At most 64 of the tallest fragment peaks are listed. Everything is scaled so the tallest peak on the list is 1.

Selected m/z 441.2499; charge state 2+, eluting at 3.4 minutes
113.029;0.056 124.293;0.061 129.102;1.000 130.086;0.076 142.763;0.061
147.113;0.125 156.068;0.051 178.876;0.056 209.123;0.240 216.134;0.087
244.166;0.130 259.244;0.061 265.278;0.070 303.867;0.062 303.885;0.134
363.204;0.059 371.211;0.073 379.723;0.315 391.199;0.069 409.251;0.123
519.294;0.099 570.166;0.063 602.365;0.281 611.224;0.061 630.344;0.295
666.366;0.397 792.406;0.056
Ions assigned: y1-H2O at 129.102, y1-NH3 at 130.086, y1 at 147.113, b2 at 216.134, y2 at 244.166, b3 at 363.204, y3 at 391.199, prec-CH4SO++ at 409.251, y4 at 519.294, y5-CH4SO at 602.365, y5 at 666.366
Putative peptide: SKFKM[Oxidation]PK, probability 99%
PTMs: oxidation on M5; Elemental formula: C40H68N10O10S; Monoisotopic mass: 880.4841 Da; Precursor mass error: +1.3 ppm; Explained intensity: 59%; Residues whose order the peaks leave open: S1-K2

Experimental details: The material is from Homo sapiens. Sample conditions: material: right atrium biopsy; clinical group: mitral valve regurgitation; fraction: 6. Proteins were subjected to digestion with trypsin. Tandem mass spectra were obtained on Q Exactive by means of HCD fragmentation.